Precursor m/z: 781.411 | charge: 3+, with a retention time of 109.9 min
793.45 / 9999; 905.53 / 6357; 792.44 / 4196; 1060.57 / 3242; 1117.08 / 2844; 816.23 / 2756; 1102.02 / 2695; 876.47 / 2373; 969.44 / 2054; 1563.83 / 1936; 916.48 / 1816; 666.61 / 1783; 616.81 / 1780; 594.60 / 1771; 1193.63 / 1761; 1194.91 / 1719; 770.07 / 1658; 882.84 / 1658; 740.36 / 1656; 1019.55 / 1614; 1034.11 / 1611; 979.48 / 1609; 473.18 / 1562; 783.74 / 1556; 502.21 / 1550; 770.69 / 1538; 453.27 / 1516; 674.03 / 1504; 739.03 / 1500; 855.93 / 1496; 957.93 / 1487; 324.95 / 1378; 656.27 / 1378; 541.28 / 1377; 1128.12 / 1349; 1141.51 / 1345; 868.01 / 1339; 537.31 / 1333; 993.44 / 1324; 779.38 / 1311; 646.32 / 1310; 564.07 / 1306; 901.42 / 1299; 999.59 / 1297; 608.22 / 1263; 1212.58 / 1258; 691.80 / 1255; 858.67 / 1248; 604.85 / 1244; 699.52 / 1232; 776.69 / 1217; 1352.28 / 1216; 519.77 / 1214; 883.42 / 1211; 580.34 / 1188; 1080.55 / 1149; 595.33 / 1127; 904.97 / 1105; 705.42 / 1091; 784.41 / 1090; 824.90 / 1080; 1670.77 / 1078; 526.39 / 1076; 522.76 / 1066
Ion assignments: [(905.53, "y9"), (792.44, "y8"), (876.47, "y16++"), (1193.63, "b10"), (979.48, "b8"), (453.27, "y9++"), (646.32, "b11-NH3++"), (1080.55, "b9"), (705.42, "y7")]
ID: LHDPKGW[Dioxidation]ITIDEISGSIITSK
Assignment confidence: 35%
Not ruled out: another sequence or form [65%]
Observed mass: 2341.211 Da

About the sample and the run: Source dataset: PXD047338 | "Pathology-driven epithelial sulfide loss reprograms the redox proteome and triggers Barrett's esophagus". This sample is of Homo sapiens origin. Conditions of this sample: material: esophageal biopsy. Digested with trypsin. Mass spectrometer: timsTOF Pro 2.